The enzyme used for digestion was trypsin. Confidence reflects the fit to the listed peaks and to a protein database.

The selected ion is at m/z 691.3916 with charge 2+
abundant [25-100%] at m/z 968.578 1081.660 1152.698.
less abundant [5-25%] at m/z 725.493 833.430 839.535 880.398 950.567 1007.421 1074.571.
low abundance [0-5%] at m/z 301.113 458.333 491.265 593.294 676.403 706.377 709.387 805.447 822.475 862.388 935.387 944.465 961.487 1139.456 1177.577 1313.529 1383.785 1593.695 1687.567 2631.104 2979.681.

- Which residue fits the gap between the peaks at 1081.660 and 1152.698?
  That is a gap of 71.038, so it matches alanine (A) (residue mass 71.037).

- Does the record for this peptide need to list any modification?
  None.

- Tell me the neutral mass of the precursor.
  1380.769 Da, from (m/z − 1.00728) × 2.

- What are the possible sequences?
  1) NDAIENPAVVVLK (very strong)

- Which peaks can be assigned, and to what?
  458.333 is y4 | 725.493 is y7 | 839.535 is y8 | 968.578 is y9 | 1081.660 is y10 | 1152.698 is y11 | 301.113 is b3 | 950.567 is y9-H2O